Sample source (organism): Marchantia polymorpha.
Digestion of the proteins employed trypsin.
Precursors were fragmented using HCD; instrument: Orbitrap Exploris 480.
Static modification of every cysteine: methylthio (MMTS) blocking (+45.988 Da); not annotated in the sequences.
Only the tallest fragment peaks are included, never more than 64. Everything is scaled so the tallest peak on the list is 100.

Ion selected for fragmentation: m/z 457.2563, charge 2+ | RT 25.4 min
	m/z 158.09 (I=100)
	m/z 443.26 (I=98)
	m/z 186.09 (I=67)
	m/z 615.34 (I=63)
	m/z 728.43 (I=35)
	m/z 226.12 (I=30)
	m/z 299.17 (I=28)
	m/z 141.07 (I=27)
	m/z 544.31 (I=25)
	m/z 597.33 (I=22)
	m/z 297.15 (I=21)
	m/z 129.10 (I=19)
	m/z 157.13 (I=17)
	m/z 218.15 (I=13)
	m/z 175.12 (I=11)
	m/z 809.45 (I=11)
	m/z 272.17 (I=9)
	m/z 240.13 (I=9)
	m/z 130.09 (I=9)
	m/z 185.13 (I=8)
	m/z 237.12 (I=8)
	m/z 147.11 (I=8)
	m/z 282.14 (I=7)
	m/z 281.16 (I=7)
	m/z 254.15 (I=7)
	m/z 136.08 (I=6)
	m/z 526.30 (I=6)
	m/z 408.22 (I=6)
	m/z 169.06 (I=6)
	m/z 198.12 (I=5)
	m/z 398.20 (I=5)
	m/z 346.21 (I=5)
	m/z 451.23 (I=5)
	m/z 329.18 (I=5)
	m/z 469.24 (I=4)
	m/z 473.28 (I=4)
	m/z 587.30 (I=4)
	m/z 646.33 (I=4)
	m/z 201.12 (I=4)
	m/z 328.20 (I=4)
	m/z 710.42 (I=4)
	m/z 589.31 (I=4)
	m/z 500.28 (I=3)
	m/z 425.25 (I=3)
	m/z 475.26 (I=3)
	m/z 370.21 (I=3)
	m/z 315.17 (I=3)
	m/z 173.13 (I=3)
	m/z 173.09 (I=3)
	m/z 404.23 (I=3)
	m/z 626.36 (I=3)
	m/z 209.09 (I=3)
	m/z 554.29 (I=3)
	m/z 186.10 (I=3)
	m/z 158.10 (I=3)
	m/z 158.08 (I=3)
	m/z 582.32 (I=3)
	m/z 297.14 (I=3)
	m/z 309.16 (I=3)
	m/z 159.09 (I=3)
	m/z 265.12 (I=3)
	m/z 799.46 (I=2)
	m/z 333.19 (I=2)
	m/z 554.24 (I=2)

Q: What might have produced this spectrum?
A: NAIATPQAK - confident

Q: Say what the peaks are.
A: 129.10: y1-H2O+, 130.09: y1-NH3+, 147.11: y1+, 157.13: AI-CO internal, 158.09: a2+, 169.06: b2-NH3+, 173.09: AT internal, 185.13: AI internal, 186.09: b2+, 198.12: PQ-CO internal, 201.12: y2-NH3+, 218.15: y2+, 226.12: PQ internal, 281.16: b3-H2O+, 282.14: b3-NH3+, 297.15: PQA internal, 299.17: b3+, 328.20: y3-H2O+, 329.18: y3-NH3+, 346.21: y3+, 370.21: b4+, 398.20: ATPQ internal, 425.25: y4-H2O+, 443.26: y4+, 526.30: y5-H2O+, 544.31: y5+, 597.33: y6-H2O+, 615.34: y6+, 710.42: y7-H2O+, 728.43: y7+, 799.46: y8+

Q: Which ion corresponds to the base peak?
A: m/z 158.09 is assigned as a2+, that is, the first 2 residues (NA), charge 1+, minus CO.